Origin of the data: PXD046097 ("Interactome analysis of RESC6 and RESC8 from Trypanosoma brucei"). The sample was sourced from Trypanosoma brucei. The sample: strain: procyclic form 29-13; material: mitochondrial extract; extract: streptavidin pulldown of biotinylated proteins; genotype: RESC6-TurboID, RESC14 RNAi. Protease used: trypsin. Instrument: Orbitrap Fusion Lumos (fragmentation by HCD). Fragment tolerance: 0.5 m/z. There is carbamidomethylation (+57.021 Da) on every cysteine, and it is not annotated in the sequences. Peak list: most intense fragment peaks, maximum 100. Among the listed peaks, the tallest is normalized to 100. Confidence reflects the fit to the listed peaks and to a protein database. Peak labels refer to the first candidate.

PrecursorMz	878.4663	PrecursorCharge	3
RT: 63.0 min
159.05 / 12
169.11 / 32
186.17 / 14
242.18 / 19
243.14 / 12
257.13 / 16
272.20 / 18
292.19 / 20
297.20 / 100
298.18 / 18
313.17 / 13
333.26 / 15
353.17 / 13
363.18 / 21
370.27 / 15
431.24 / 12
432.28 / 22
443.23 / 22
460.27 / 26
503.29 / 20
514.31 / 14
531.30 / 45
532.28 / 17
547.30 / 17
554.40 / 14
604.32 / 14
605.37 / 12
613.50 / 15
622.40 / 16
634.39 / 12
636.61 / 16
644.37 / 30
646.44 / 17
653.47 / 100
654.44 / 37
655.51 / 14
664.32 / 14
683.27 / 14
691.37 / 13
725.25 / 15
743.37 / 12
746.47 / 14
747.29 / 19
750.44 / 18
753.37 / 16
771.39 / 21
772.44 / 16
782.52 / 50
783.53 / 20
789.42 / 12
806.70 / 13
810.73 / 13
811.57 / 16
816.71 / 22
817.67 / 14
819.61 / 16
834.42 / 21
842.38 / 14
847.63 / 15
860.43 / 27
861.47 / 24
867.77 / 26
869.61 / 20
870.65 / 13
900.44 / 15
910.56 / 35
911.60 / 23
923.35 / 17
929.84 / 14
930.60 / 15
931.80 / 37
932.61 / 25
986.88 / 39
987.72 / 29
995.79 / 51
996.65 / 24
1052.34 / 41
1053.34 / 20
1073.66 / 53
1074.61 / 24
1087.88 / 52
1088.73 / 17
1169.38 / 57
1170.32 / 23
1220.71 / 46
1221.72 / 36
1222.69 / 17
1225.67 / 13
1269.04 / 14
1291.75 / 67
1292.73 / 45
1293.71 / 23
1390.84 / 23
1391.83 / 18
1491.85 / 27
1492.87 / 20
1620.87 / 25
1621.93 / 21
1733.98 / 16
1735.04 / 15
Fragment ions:
  272.20 y2
  653.47 y6
  782.52 y7
  910.56 y8
  1073.66 y9
  1220.71 y10
  1291.75 y11
  646.44 y11++
  1390.84 y12
  1491.85 y13
  746.47 y13++
  1620.87 y14
  1733.98 y15
  867.77 y15++
  931.80 y16++
  995.79 y17++
  1052.34 y18++
  1087.88 y19++
  1169.38 y20++
  1269.04 y22++
  169.11 b2
  297.20 b3
  460.27 b4
  531.30 b5
  644.37 b6
  900.44 b8
  622.40 b11++
  514.31 b5-NH3
  1225.67 b11-H2O
  613.50 b11-H2O++
  432.28 a4
  503.29 a5
  443.23 y4 or b4-NH3
  532.28 b5 M+1
  654.44 y6 M+1
  783.53 y7 M+1
  911.60 y8 M+1
  1074.61 y9 M+1
  1221.72 y10 M+1
  1292.73 y11 M+1
  1391.83 y12 M+1
  1492.87 y13 M+1
  1621.93 y14 M+1
  1735.04 y15 M+1
Leading candidate: PAQYAIQQLETVAFYKEPLGNPR - very high, 99%
Molecular formula: C121H185N31O35
Error: +4.6 ppm
Matched intensity: 60%
Bonds covered: 18 of 22
Protein match: Mitochondrial processing peptidase alpha subunit, putative (Tb11.02.1480, Q386B6)
Protein positions: 207-229
Measured neutral mass: 2632.377 Da
Residues whose order the peaks leave open: P18-N21, P22-R23